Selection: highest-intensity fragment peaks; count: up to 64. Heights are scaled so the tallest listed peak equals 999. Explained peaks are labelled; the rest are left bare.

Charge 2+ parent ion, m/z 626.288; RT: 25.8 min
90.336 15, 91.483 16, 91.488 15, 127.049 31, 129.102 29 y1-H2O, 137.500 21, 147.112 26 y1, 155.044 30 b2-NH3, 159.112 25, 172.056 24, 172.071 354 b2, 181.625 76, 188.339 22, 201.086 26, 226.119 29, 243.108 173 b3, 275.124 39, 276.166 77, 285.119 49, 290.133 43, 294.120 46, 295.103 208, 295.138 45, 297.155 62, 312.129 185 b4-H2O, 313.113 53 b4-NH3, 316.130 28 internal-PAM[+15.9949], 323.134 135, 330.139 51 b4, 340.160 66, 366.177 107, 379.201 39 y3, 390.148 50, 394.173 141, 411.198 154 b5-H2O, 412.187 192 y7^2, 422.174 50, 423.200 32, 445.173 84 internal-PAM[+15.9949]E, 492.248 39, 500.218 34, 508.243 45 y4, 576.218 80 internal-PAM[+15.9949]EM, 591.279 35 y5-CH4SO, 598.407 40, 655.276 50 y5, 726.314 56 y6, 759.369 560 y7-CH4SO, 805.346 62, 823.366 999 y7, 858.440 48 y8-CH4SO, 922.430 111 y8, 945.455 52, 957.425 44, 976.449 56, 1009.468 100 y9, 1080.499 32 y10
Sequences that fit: {"GNASVPAM[+15.9949]EMTK": "near certain"}
Modified residues: oxidation on M8
Formula: C50H86N14O19S2
Explained intensity: 66%
Bonds covered: 9 of 11
Order taken from the database: G1-N2, M10-T11

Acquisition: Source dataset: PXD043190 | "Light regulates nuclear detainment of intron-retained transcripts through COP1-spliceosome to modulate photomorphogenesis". The sample was prepared from Arabidopsis thaliana. The study asks how light and the E3 ligase COP1 control intron retention and nuclear detainment of intron-retained transcripts through the spliceosome during Arabidopsis seedling photomorphogenesis. For this proteomics part, tagged dominant cop1-6 suppressor proteins (DCS1–DCS6) were immunoprecipitated from overexpression lines, and co-purified proteins were identified to define the DCS interactomes and their links to the spliceosome. Sample conditions: genotype: DCS3 overexpression (HA tag); treatment: immunoprecipitation bait DCS3 (HA tag). The protein sample was treated with trypsin for digestion. Recorded with HCD fragmentation (instrument: Orbitrap Fusion).